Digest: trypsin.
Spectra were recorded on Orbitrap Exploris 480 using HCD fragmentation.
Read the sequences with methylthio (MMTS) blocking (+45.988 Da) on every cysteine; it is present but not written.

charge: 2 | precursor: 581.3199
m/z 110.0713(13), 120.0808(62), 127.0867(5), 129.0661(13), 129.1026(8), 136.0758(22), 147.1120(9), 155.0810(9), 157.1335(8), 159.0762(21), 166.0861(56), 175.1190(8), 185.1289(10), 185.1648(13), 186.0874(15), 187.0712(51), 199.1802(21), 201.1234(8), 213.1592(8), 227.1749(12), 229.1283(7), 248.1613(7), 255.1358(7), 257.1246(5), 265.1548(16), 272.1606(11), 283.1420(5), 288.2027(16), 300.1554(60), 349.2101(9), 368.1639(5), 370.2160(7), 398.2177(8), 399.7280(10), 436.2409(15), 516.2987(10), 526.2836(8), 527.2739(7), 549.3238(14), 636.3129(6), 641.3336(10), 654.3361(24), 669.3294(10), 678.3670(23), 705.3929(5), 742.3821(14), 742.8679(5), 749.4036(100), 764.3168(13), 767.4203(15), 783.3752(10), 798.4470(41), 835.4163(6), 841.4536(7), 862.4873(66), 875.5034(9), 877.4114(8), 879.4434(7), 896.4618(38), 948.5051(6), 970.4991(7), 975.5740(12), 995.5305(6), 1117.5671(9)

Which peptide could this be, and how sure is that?
DALLAELSTTK (secure)

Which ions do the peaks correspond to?
| m/z | ion |
|---|---|
| 749.4036 | y7 |
| 862.4873 | y8 |
| 300.1554 | b3 |
| 187.0712 | b2 |
| 678.3670 | y6 |
| 199.1802 | internal-LL-CO |
| 159.0762 | a2 |
| 436.2409 | y4 |
| 549.3238 | y5 |
| 975.5740 | y9 |
| 227.1749 | internal-LL |
| 272.1606 | a3 |
| 185.1289 | internal-AL |
| 147.1120 | y1 |
| 349.2101 | y3 |
| 157.1335 | internal-AL-CO |
| 201.1234 | internal-LS |
| 129.1026 | y1-H2O |
| 248.1613 | y2 |

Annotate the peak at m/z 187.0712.
m/z 187.0712 is identified as b2, representing the first 2 residues (DA), charge 1+.

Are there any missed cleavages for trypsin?
None present.

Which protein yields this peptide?
Early endosome antigen 1 (Eea1, A0A8I6AIN6), residues 996 to 1006.

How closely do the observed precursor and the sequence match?
A theoretical m/z of 581.3217 puts the error at -3.1 ppm.